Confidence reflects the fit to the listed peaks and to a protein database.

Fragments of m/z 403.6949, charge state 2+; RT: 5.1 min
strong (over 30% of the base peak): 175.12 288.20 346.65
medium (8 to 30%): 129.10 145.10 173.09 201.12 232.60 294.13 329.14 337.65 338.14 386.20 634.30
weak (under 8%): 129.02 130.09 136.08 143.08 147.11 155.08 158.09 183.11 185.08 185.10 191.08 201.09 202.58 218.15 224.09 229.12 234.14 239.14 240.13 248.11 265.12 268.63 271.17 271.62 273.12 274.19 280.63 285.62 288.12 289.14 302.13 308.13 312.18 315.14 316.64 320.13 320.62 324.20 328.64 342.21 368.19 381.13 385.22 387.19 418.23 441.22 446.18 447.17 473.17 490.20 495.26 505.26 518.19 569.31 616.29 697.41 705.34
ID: TAESAEAK
Match probability: 0.99
PTMs: none
Elemental formula: C32H55N9O15
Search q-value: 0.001
Protein match: Titin (Ttn, A0A5K1VVQ9)
Location: 34745-34752
Fragment annotation:
- 147.11: y1 +K
- 218.15: y2 +A
- 418.23: y4 +AE
- 505.26: y5 +S
- 634.30: y6 +E
- 705.34: y7 +A
- 173.09: b2 +TA
- 302.13: b3 +E
- 129.10: y1-H2O
- 130.09: y1-NH3
- 201.12: y2-NH3
- 616.29: y6-H2O
- 155.08: b2-H2O
- 145.10: a2

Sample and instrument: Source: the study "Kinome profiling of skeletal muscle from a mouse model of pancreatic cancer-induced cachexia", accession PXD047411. This sample is of Mus musculus origin. Conditions of this sample: strain: C57BL/6J; material: quadriceps muscle; extract: multiplexed kinase inhibitor bead enrichment. Digestion protease: trypsin. MS2 spectra: HCD, acquired on Q Exactive HF.